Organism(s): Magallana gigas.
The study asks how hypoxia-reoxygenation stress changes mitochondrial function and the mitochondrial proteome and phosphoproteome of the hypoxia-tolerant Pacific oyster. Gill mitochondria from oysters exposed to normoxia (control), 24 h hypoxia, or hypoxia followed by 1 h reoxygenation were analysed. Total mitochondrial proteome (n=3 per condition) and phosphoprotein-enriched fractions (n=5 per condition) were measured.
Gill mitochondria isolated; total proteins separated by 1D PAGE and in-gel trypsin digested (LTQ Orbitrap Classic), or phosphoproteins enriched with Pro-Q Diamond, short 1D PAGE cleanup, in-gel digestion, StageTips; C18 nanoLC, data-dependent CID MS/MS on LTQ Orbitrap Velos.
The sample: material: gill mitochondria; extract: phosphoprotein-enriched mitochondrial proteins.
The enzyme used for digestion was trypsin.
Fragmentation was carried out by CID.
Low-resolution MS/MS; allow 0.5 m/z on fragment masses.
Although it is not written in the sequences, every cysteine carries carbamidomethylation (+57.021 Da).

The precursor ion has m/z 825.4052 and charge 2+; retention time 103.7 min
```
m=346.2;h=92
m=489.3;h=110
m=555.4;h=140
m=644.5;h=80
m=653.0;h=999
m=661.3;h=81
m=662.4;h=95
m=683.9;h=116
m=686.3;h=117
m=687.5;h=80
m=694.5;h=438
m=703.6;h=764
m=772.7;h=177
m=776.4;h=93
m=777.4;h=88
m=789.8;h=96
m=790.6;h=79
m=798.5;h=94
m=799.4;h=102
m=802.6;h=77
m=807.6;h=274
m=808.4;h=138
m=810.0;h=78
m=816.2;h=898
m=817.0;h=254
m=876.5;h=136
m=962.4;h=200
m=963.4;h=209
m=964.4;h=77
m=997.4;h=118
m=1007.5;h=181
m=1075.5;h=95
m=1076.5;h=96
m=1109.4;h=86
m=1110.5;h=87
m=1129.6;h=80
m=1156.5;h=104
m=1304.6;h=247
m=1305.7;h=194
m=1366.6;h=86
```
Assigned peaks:
* 346.2 = b3
* 653.0 = y11²⁺
* 694.5 = y12-H2O²⁺
* 703.6 = y12²⁺
* 816.2 = prec-H2O²⁺
* 876.5 = y7
* 1007.5 = y8
* 1129.6 = b10
* 1304.6 = y11
* 1305.7 = y11 iso1
Plausible peptides:
#1 IMTPSLMNQLNEMK (90%)
Formula: C69H120N18O22S3 | Monoisotopic mass: 1648.7987 Da | Mass error: -1.7 ppm | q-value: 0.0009 | Protein's organism: Magallana gigas | Measured neutral mass: 1648.796 Da | Order not fixed by the main ion series: I1-M2, P4-L6, N8-L10, N11-K14